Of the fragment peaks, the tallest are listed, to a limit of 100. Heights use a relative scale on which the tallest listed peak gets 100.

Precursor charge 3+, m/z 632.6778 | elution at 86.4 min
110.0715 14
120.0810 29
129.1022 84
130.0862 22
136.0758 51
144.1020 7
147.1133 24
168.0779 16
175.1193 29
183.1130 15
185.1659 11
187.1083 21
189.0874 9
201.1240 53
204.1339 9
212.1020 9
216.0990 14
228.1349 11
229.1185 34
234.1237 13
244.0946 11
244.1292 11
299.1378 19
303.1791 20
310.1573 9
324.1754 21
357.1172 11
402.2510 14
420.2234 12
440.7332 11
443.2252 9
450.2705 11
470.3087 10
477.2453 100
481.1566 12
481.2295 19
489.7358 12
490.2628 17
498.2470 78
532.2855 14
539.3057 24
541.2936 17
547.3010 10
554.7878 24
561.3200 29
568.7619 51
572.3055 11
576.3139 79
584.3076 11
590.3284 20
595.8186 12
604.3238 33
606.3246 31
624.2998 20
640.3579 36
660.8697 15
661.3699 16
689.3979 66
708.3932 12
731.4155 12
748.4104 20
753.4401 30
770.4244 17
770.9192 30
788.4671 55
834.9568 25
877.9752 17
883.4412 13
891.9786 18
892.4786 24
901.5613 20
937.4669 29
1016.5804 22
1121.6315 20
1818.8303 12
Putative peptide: unassigned

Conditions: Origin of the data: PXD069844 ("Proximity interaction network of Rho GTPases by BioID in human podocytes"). The sample under study is from Homo sapiens. Conditions of this sample: material: immortalized podocytes, streptavidin pulldown; treatment: BioID bait Cdc42; genotype: wild type. Proteins were cut into peptides with trypsin. The peptides were measured on Orbitrap Fusion.